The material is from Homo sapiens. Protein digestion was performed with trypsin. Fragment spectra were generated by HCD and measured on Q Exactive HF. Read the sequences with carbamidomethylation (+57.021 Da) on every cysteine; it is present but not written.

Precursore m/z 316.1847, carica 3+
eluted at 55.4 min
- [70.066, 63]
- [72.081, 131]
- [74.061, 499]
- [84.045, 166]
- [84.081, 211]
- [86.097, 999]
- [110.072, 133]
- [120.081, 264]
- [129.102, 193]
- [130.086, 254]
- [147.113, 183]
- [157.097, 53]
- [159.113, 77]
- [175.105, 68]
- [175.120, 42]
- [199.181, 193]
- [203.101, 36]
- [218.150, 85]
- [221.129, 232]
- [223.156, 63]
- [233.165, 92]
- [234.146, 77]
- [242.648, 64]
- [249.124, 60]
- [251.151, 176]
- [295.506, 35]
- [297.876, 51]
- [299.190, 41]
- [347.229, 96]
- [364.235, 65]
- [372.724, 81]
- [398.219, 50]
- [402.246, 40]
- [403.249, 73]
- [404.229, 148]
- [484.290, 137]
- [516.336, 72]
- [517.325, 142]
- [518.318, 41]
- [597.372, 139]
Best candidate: TTFLHISK (confidence 99%)
Molecular formula: C44H71N11O12
Monoisotopic mass: 945.5284 Da
Intensity explained: 72%
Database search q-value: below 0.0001
Protein match: 1-acyl-sn-glycerol-3-phosphate acyltransferase beta (AGPAT2, O15120)
Residues whose order the peaks leave open: none
Matched peaks:
- y_1 2+, 74.061
- immonium K-NH3, 84.081
- immonium L/I, 86.097
- immonium H, 110.072
- immonium F, 120.081
- y_1-H2O, 129.102
- y_1-NH3, 130.086
- y_1, 147.113
- b_2, 203.101
- internal-TF-CO, 221.129
- internal-LH-CO, 223.156
- y_2, 234.146
- y_4 2+, 242.648
- internal-TF, 249.124
- internal-LH, 251.151
- y_5 2+, 299.190
- y_3, 347.229
- internal-LHI, 364.235
- y_6 2+, 372.724
- internal-FLH, 398.219
- y_4, 484.290
- y_5, 597.372